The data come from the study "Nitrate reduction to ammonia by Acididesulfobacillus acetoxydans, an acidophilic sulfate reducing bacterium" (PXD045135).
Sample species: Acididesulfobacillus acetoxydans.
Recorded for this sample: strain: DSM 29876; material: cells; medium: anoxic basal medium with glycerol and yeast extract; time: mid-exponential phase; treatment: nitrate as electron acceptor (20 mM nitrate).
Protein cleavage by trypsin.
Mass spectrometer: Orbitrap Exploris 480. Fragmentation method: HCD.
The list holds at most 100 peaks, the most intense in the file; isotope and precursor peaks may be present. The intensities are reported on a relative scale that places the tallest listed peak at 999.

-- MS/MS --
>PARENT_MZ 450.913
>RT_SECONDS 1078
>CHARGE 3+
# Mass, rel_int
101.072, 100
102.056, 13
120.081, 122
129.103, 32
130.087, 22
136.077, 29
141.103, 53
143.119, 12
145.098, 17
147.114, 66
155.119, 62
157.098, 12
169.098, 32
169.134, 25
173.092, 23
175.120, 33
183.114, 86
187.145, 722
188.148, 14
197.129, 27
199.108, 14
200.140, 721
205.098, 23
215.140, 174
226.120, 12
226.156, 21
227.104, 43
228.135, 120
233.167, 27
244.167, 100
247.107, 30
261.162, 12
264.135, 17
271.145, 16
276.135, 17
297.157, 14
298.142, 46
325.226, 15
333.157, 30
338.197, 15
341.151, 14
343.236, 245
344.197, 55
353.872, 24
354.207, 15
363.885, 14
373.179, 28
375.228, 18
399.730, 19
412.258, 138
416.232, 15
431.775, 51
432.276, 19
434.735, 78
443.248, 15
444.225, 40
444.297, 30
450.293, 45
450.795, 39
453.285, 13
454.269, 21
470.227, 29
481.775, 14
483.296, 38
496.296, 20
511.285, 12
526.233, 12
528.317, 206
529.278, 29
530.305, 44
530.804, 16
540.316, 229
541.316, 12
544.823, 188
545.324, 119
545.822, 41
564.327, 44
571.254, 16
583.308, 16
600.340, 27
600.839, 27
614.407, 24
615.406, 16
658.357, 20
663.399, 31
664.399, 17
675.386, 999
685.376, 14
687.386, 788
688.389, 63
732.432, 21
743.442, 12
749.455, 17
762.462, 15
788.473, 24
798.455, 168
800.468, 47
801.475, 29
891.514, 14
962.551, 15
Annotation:
147.114,y1
564.327,y4
663.399,y5
762.462,y6
891.514,y7
962.551,y8
481.775,y8(2+)
530.305,y9(2+)
353.872,y9(3+)
129.103,y1-H2O
130.087,y1-NH3
432.276,y3-H2O
571.254,b5-H2O
101.072,a1
264.135,a2
102.056,imm. E
120.081,imm. F
136.077,imm. Y
354.207,y9(3+) iso1
530.804,y9(2+) iso1
664.399,y5 iso1
Call: QYPAEVVNFRK (strong)
Molecular formula: C62H95N17O17
Calculated mass: 1349.7092 Da
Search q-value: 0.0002
Precursor neutral mass: 1349.717 Da
Probable co-eluting peptide: VGEGIVLGR/2 at m/z 450.27, with b2 157.098, y1 175.120, y4 444.297, y6 614.407, y7 743.442, y8 800.468